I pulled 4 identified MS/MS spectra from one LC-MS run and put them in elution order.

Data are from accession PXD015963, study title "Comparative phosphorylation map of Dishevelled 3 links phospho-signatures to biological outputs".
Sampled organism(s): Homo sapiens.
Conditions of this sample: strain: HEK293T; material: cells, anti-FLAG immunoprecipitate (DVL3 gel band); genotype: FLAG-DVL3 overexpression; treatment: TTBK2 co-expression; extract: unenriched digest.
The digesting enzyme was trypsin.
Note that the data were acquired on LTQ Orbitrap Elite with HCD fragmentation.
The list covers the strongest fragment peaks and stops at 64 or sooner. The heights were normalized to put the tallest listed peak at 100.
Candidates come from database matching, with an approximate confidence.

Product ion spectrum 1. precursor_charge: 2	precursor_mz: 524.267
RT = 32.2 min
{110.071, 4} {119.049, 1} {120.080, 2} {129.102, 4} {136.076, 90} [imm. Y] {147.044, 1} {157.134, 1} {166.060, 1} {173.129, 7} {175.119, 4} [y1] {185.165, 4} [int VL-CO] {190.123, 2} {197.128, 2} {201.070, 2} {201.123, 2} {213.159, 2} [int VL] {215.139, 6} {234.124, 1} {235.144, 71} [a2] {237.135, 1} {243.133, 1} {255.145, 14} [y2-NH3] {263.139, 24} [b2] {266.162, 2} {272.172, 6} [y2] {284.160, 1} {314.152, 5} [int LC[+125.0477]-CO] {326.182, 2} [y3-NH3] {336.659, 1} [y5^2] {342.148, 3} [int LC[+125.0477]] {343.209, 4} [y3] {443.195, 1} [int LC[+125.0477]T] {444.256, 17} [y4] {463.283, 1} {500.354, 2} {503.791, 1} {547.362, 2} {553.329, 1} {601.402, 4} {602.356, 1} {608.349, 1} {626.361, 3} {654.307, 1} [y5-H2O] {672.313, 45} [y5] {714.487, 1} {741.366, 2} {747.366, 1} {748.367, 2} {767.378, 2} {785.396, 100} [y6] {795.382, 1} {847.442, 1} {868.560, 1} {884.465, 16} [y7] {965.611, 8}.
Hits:
- YVLC[+125.0477]TAPR (0.90)
From protein: DNA replication licensing factor MCM3 (MCM3, P25205)

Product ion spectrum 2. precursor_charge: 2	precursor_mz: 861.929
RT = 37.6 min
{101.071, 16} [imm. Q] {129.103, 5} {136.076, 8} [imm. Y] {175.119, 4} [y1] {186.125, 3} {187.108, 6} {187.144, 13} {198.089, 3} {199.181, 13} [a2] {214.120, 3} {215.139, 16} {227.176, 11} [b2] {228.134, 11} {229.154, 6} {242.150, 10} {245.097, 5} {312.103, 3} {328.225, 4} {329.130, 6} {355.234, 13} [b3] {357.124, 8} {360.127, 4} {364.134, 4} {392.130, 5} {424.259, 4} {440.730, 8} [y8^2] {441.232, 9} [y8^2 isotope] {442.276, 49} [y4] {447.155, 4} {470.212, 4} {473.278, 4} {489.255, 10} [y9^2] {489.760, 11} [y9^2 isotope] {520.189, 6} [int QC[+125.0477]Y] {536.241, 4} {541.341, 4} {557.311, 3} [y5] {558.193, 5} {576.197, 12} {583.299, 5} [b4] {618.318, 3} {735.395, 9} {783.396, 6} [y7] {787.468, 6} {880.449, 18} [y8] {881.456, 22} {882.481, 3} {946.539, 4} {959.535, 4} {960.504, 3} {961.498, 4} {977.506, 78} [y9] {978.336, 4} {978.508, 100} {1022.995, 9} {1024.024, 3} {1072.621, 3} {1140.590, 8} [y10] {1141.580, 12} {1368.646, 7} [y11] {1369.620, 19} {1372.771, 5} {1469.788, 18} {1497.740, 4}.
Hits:
- LLQC[+125.0477]YPPPEDPAVR (0.90)

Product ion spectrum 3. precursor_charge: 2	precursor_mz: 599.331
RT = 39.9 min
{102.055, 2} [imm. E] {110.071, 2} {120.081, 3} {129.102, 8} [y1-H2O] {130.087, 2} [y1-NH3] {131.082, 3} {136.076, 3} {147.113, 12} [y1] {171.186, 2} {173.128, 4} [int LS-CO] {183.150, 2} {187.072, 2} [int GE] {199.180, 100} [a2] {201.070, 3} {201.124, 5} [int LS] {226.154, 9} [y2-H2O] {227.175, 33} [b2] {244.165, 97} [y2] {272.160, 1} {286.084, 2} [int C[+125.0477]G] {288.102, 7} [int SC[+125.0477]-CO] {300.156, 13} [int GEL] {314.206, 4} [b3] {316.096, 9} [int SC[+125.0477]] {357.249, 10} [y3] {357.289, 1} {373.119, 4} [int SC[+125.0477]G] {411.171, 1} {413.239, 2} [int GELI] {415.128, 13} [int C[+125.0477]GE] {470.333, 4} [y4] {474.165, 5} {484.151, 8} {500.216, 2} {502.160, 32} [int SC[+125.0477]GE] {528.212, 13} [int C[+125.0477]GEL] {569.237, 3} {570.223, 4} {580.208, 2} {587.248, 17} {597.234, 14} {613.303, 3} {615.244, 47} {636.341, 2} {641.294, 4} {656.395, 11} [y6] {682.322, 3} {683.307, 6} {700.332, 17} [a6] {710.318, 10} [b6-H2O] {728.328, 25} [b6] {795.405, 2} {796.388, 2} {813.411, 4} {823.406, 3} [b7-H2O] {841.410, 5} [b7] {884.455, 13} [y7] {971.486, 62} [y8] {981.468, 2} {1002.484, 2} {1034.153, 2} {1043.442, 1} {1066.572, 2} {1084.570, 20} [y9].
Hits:
- ILSC[+125.0477]GELIPK (0.90)
From protein: Peptidyl-prolyl cis-trans isomerase G (PPIG, Q13427)

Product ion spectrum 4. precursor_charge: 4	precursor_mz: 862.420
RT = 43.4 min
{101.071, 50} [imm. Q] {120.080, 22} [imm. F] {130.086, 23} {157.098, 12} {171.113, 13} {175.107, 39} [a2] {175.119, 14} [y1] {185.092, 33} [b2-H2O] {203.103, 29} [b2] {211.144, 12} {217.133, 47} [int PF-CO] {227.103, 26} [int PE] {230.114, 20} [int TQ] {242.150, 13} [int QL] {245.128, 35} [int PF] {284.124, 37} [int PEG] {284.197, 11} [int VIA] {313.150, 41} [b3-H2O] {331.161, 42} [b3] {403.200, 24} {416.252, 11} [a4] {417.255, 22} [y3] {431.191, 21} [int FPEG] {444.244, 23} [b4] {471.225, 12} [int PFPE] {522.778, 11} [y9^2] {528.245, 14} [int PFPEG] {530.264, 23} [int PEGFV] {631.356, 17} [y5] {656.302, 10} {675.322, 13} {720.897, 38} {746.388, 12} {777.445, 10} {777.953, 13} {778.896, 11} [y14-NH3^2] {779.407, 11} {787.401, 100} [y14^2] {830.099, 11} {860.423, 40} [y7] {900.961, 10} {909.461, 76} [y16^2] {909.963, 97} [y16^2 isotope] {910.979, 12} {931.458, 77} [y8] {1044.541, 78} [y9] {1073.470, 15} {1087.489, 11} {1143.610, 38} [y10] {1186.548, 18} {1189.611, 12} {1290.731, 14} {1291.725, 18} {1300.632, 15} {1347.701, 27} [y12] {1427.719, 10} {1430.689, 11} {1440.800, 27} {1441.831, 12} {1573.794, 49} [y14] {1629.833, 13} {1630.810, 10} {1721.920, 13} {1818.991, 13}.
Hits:
- TTQLIEM[Oxidation]LHADM[Oxidation]NVPFPEGFVIANDVDNKR (0.90)
Bond coverage: 13 of 29
From protein: RNA cytosine C(5)-methyltransferase NSUN2 (NSUN2, Q08J23)